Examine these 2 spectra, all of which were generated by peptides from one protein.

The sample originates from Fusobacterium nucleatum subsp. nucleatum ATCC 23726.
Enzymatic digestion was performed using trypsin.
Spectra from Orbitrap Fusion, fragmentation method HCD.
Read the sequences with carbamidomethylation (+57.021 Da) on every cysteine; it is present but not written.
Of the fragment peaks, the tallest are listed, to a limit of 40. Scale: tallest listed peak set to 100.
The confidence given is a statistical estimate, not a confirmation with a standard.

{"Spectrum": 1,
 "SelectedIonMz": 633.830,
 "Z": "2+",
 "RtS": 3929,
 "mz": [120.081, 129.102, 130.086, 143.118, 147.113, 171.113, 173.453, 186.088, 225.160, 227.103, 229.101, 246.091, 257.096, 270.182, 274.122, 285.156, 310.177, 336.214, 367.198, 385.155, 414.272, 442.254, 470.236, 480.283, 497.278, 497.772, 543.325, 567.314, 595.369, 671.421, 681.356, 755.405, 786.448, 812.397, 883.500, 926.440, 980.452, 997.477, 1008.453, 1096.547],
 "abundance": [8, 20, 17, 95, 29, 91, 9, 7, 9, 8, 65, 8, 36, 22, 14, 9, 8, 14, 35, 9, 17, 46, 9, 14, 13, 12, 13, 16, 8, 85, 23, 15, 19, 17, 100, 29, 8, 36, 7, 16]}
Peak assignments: {"y1 +K": 147.11, "y2 +Y": 310.18, "y3 +G": 367.20, "y4 +I": 480.28, "y5 +S": 567.31, "y6 +N": 681.36, "y7 +M": 812.40, "y8 +N": 926.44, "y9 +A": 997.48, "y10 +V": 1096.55, "b2 +AV": 171.11, "b3 +V": 270.18, "y1-H2O": 129.10, "y1-NH3": 130.09, "y9-NH3": 980.45, "a2": 143.12, "internal AN": 186.09, "internal NM": 246.09, "internal VAN": 285.16}
Assignment: AVVANMNSIGYK (confidence 99%)

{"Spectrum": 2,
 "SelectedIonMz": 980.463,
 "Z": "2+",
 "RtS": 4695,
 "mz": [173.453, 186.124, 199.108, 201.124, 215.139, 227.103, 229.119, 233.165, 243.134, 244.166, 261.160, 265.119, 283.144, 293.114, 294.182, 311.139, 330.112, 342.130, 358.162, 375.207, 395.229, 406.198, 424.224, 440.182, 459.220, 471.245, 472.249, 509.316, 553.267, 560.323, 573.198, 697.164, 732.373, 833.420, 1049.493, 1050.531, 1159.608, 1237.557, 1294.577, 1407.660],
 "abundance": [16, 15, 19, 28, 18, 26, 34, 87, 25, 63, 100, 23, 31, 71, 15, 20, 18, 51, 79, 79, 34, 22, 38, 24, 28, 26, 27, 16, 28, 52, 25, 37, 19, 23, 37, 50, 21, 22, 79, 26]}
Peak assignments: {"y3 +PMK": 375.21, "y5 +GK": 560.32, "y7 +GD": 732.37, "y8 +T": 833.42, "y10 +SE": 1049.49, "y12 +GM": 1237.56, "y13 +G": 1294.58, "y14 +L": 1407.66, "b2 +LF": 261.16, "b3 +Y": 424.22, "b4 +E": 553.27, "a2": 233.17, "internal GK": 186.12, "internal EL-CO": 215.14, "internal EL": 243.13, "internal YE-CO": 265.12, "internal FY-CO": 283.14, "internal YE": 293.11, "internal FY": 311.14, "internal YEL": 406.20, "internal FYE": 440.18}
Assignment: LFYELGGMSETGDGKPMK (confidence 99%)

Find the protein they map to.
Putative iron-sulfur cluster-binding protein (HMPREF0397_1653, D5REL8).

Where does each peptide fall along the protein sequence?
AVVANMNSIGYK (495-506), LFYELGGMSETGDGKPMK (589-606).

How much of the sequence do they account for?
30/719 residues (4%).